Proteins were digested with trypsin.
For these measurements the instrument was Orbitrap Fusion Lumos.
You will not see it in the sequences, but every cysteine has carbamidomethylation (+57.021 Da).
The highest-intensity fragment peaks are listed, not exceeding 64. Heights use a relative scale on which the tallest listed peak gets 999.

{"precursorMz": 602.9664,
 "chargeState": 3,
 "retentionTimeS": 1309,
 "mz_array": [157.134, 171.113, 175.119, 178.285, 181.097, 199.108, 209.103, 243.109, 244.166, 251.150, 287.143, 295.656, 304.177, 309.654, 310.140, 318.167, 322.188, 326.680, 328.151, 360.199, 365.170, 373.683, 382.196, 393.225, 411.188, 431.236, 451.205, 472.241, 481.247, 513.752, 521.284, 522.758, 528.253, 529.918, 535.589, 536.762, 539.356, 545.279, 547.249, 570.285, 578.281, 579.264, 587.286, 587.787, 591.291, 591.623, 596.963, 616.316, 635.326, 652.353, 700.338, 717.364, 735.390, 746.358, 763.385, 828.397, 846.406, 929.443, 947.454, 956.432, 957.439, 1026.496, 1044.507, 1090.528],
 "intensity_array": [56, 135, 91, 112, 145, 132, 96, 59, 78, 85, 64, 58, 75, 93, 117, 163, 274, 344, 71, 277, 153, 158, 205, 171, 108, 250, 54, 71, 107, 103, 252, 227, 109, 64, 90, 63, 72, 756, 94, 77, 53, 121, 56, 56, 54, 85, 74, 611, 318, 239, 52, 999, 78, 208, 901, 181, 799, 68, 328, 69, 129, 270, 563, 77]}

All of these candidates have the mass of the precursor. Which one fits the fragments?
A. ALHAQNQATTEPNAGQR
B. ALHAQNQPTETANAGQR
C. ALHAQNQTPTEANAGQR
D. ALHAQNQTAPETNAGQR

Choice B (ALHAQNQPTETANAGQR).

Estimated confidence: confident, 99%
Matched peaks: 157.134 is a2, 171.113 is int. PT-CO, 175.119 is y1, 181.097 is int. PT-H2O, 199.108 is int. PT, 209.103 is int. HA, 243.109 is int. QN, 251.150 is int. LH, 304.177 is b3-H2O, 309.654 is b6-NH3++, 310.140 is int. PTE-H2O, 318.167 is b6++, 322.188 is b3, 328.151 is int. PTE, 360.199 is y3, 373.683 is b7-NH3++, 382.196 is b7++, 393.225 is b4, 431.236 is y4, 451.205 is int. HAQN, 472.241 is b9-H2O++, 481.247 is b9++, 513.752 is y10-H2O++, 521.284 is b5, 522.758 is y10++, 528.253 is y5-NH3, 536.762 is b10-H2O++, 545.279 is y5, 587.286 is b11-H2O++, 587.787 is b11-H2O++ M+1, 596.963 is p-H2O+++, 616.316 is y6, 635.326 is b6, 700.338 is y7-NH3, 717.364 is y7, 735.390 is a7, 746.358 is b7-NH3, 763.385 is b7, 828.397 is y8-H2O, 846.406 is y8, 929.443 is y9-H2O, 947.454 is y9, 1026.496 is y10-H2O, 1044.507 is y10, 1090.528 is b10